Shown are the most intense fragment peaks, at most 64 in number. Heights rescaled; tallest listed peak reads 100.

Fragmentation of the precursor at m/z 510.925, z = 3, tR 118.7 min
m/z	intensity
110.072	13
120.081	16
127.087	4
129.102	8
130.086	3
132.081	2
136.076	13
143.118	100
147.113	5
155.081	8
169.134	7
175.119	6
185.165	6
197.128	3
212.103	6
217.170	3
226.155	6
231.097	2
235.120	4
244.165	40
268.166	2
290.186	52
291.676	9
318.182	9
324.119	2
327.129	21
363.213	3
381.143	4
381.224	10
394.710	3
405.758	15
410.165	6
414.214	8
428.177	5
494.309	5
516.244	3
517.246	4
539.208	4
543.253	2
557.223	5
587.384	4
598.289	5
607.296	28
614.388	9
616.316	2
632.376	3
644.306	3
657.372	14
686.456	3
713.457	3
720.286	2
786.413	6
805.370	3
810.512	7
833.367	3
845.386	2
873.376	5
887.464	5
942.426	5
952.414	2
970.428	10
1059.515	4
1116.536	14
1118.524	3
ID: [Carbamidomethyl]-IFPGGDTEYLHPK (fair)
Measured neutral mass: 1529.753 Da
Peak assignments:
110.072	13	imm H
120.081	16	imm F
127.087	4	int PG-CO
129.102	8	y1-H2O
130.086	3	y1-NH3
132.081	2	none
136.076	13	imm Y
143.118	100	a1
147.113	5	y1
155.081	8	int PG
169.134	7	none
175.119	6	none
185.165	6	none
197.128	3	none
212.103	6	int PGG
217.170	3	none
226.155	6	y2-H2O
231.097	2	int TE
235.120	4	int HP
244.165	40	y2
268.166	2	none
290.186	52	a2
291.676	9	none
318.182	9	b2
324.119	2	none
327.129	21	int PGGD
363.213	3	y3-H2O
381.143	4	none
381.224	10	y3
394.710	3	none
405.758	15	none
410.165	6	none
414.214	8	int YLH
428.177	5	int PGGDT
494.309	5	y4
516.244	3	none
517.246	4	none
539.208	4	none
543.253	2	int EYLH
557.223	5	int PGGDTE
587.384	4	none
598.289	5	y11-H2O++
607.296	28	y11++
614.388	9	none
616.316	2	a6
632.376	3	none
644.306	3	b6
657.372	14	y5
686.456	3	none
713.457	3	none
720.286	2	none
786.413	6	y6
805.370	3	none
810.512	7	none
833.367	3	none
845.386	2	none
873.376	5	none
887.464	5	y7
942.426	5	none
952.414	2	none
970.428	10	none
1059.515	4	y9
1116.536	14	y10
1118.524	3	none

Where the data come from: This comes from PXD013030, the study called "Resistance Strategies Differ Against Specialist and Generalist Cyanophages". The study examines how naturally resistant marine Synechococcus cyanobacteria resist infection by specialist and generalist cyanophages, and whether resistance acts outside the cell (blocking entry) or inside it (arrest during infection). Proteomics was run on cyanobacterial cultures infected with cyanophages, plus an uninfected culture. Sample conditions: organism: Synechococcus; treatment: cyanophage infection. Cleaved with trypsin. Acquisition: HCD on Q Exactive.